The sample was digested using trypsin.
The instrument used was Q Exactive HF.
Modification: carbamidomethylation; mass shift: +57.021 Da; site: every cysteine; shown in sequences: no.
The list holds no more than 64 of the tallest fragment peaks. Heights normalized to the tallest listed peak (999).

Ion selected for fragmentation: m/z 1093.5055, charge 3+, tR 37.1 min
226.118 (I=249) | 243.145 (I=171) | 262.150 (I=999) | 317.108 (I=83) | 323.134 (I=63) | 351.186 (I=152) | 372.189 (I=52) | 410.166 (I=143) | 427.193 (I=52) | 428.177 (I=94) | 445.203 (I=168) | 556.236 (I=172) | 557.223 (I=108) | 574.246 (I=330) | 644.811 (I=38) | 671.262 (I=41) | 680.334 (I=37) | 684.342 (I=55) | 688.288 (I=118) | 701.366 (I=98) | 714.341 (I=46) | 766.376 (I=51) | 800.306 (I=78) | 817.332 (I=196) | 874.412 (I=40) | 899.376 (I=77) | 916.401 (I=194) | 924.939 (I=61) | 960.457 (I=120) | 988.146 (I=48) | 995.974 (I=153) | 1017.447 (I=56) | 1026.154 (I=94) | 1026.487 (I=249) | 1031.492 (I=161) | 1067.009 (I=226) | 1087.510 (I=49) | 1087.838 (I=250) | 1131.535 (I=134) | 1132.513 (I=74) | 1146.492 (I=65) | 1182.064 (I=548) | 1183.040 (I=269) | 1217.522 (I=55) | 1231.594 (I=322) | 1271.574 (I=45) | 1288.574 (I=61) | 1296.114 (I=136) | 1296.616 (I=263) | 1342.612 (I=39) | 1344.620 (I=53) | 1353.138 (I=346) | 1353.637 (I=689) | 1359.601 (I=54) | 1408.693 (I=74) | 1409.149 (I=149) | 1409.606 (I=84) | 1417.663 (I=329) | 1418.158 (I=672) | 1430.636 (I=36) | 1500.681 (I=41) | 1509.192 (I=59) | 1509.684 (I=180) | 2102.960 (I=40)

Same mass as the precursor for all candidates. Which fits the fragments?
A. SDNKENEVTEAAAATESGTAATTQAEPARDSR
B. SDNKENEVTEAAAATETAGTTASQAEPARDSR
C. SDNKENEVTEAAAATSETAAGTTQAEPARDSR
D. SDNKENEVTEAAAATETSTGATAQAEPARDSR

SDNKENEVTEAAAATSETAAGTTQAEPARDSR, listed as C. Matched fragment ions of the b and y series: 29 for A, 29 for B, 31 for C and 28 for D.

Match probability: 0.99
Explained peaks: 262.150 -> y2+, 701.366 -> y6+, 351.186 -> y6++, 1231.594 -> y11+, 644.811 -> y12++, 680.334 -> y13++, 766.376 -> y15++, 874.412 -> y17++, 924.939 -> y18++, 960.457 -> y19++, 995.974 -> y20++, 1031.492 -> y21++, 1067.009 -> y22++, 1131.535 -> y23++, 1182.064 -> y24++, 1296.114 -> y26++, 1353.138 -> y27++, 1417.663 -> y28++, 1026.154 -> y30+++, 317.108 -> b3+, 445.203 -> b4+, 574.246 -> b5+, 688.288 -> b6+, 817.332 -> b7+, 916.401 -> b8+, 1017.447 -> b9+, 1146.492 -> b10+, 1217.522 -> b11+, 1288.574 -> b12+, 1359.601 -> b13+, 1430.636 -> b14+, 1509.192 -> b30++, 684.342 -> y6-NH3+, 1344.620 -> y27-NH3++, 1409.149 -> y28-NH3++, 427.193 -> b4-H2O+, 428.177 -> b4-NH3+, 556.236 -> b5-H2O+, 557.223 -> b5-NH3+, 671.262 -> b6-NH3+, 800.306 -> b7-NH3+, 899.376 -> b8-NH3+, 1500.681 -> b30-NH3++, 1087.510 -> p-H2O+++, 1087.838 -> p-NH3+++, 243.145 -> int(NK), 372.189 -> int(NKE), 1026.487 -> y30+++ 13C, 1296.616 -> y26++ 13C, 1353.637 -> y27++ 13C, 1418.158 -> y28++ 13C, 1509.684 -> b30++ 13C